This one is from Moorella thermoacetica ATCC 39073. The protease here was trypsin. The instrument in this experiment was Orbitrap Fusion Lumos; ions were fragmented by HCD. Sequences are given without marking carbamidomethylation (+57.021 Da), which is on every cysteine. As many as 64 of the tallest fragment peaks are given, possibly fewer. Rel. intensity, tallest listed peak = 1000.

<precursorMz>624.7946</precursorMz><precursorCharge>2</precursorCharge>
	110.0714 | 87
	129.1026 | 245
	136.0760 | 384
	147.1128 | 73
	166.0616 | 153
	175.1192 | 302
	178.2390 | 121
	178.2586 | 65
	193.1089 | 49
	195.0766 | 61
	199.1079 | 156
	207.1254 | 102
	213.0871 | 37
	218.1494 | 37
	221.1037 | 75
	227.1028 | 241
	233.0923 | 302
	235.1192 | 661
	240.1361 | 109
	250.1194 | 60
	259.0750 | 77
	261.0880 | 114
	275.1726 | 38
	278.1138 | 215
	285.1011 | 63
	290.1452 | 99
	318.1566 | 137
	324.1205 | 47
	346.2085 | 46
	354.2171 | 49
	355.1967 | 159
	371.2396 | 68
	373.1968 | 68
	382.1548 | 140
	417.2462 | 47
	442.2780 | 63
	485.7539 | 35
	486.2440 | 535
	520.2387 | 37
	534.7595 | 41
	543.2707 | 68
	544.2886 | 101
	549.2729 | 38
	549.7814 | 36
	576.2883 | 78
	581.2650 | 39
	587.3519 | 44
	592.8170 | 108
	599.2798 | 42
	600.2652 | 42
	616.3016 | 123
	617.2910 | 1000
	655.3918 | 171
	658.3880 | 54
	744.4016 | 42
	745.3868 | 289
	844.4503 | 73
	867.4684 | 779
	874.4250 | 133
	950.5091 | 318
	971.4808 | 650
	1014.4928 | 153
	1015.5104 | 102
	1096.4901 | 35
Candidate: YNPEKPTEN[Deamidated]R 99%
Modifications: deamidation on N9
Formula: C53H81N15O20
Calculated monoisotopic mass: 1247.5782 Da
Matched intensity: 46%
Backbone bonds with an ion: 8 of 9
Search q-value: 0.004
Peaks accounted for:
  617.2910 y(5)
  971.4808 y(8)
  486.2440 y(8)(2+)
  136.0760 imm. Y
  175.1192 y(1)
  745.3868 y(6)
  227.1028 PE internal
  278.1138 b(2)
  355.1967 PEK internal
  199.1079 PT internal
  874.4250 y(7)
  261.0880 b(2)-NH3
  290.1452 y(2)
  543.2707 y(9)(2+)
  373.1968 y(6)(2+)
  250.1194 a(2)
  600.2652 y(5)-NH3
  599.2798 y(5)-H2O
  520.2387 y(4)